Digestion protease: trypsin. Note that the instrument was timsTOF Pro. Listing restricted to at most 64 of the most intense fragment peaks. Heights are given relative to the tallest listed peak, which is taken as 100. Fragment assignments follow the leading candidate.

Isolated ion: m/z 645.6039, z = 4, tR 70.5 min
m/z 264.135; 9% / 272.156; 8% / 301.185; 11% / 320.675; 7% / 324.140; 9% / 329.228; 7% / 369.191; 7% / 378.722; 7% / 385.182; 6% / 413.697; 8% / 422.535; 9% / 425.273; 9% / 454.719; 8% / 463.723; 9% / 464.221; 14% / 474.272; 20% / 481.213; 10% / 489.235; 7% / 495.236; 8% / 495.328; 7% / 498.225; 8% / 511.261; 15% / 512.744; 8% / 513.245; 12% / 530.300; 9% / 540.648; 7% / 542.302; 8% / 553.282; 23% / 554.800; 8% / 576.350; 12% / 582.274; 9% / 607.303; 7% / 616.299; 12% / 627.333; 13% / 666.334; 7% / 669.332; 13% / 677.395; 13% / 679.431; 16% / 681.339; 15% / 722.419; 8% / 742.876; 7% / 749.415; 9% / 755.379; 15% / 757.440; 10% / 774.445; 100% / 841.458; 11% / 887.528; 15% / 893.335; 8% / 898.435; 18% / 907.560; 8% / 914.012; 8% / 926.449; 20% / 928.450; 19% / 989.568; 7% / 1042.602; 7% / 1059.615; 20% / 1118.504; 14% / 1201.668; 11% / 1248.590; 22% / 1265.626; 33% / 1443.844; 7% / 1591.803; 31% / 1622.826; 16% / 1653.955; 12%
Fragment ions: 301.185 = y3 +PGK, 576.350 = y5 +FK, 677.395 = y6 +T, 774.445 = y7 +P, 887.528 = y8 +L, 1059.615 = y10 +AT, 1443.844 = y14, 722.419 = y14++, 1653.955 = y16 +PI, 755.379 = b7, 926.449 = b9 +GN, 463.723 = b9++, 1265.626 = b12 +PIE, 1591.803 = b16, 378.722 = y7-H2O++, 1042.602 = y10-NH3, 369.191 = b7-H2O++, 454.719 = b9-H2O++, 1248.590 = b12-NH3, 681.339 = b13-NH3++, 474.272 = int(PTFK)
Candidates, best first:
  TGRNPQTGNPIEIAAATLPTFKPGK (prob. 90%)
Mods: none; Intensity explained: 47%; Bonds covered: 11 of 24; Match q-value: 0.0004; Precursor neutral mass: 2578.386 Da